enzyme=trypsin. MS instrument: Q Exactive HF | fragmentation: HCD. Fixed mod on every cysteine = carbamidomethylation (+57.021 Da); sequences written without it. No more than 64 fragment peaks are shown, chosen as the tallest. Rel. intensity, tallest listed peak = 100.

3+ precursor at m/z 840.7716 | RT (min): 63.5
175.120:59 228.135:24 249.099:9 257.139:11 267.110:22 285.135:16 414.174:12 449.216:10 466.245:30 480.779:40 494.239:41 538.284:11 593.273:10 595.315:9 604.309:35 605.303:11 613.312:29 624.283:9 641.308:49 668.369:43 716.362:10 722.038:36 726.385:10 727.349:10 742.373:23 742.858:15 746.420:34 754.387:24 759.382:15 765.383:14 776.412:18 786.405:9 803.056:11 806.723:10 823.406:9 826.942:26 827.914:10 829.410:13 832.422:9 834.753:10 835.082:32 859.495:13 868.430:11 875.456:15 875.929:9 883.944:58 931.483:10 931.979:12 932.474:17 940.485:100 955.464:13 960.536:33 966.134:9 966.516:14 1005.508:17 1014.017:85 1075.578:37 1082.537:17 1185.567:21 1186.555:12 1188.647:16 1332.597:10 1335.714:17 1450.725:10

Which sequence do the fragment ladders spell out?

Precursor (3+) at m/z 840.7716: neutral mass 2519.293 Da.

y series from the C-terminal end, starting value H2O + H+ (19.018):
y1 175.120: +156.102 = R
y? 604.309: +429.189 = a stretch that the mass alone does not identify
y? 746.420: +142.111 = K(+14.02)
y? 859.495: +113.075 = L/I
y? 960.536: +101.041 = T
y? 1075.578: +115.042 = D
y? 1188.647: +113.069 = L/I
y? 1335.714: +147.067 = F
y? 1450.725: +115.011 = D
The last y ion falls 1069.58 short of MH+, which corresponds to a stretch that the mass alone does not identify

We read the b series from the N-terminus, starting from a proton (1.007):
b2 228.135: +227.128 = a gap, perhaps A + R, or L/I + N, or Q + V
b4 494.239: +266.104 = a gap, perhaps E + H
b5 641.308: +147.069 = F
b6 754.387: +113.079 = L/I
b7 868.430: +114.043 = N
b? 1185.567: +317.137 = a gap, perhaps M + W

The complement of y 1450.725 lies 202.15 from b 868.430: a stretch that the mass alone does not identify

Together the steps give {227.128}{266.104}FLN{202.15}DFLDTLK(me){429.189}R, with each open stretch written as its mass. Each L may be isoleucine.

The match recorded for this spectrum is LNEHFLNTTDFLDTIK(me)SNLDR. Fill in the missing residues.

The gap of 227.128 is LN, calculated 227.127.
The gap of 266.104 is EH, calculated 266.102.
The gap of 202.15 is TT, calculated 202.095.
The gap of 429.189 is SNLD, calculated 429.186.
Total: 2519.266 Da calculated, 2519.293 Da from the precursor.

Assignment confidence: highly likely
Fragment annotation: y_1 (175.12); b_2 (228.14); internal EH-H2O (249.10); internal HF-CO (257.14); internal EH (267.11); internal HF (285.14); internal EHF (414.17); y_8²⁺ (480.78); b_4 (494.24); y_9²⁺ (538.28); b_10²⁺ (593.27); y_5 (604.31); a_5 (613.31); b_5-NH3 (624.28); b_5 (641.31); y_11²⁺ (668.37); y_18³⁺ (722.04); y_6 (746.42); b_6 (754.39); y_13²⁺ (776.41); y_14²⁺ (826.94); prec-H2O³⁺ (834.75); prec-NH3³⁺ (835.08); y_7 (859.50); b_7 (868.43); y_15²⁺ (883.94); y_16-H2O²⁺ (931.48); y_16-NH3²⁺ (931.98); y_16-NH3²⁺ iso1 (932.47); y_16²⁺ (940.49); y_8 (960.54); y_17-NH3²⁺ (1005.51); y_17²⁺ (1014.02); y_9 (1075.58); y_18²⁺ (1082.54); b_10 (1185.57); y_10 (1188.65); b_11 (1332.60); y_11 (1335.71); y_12 (1450.73)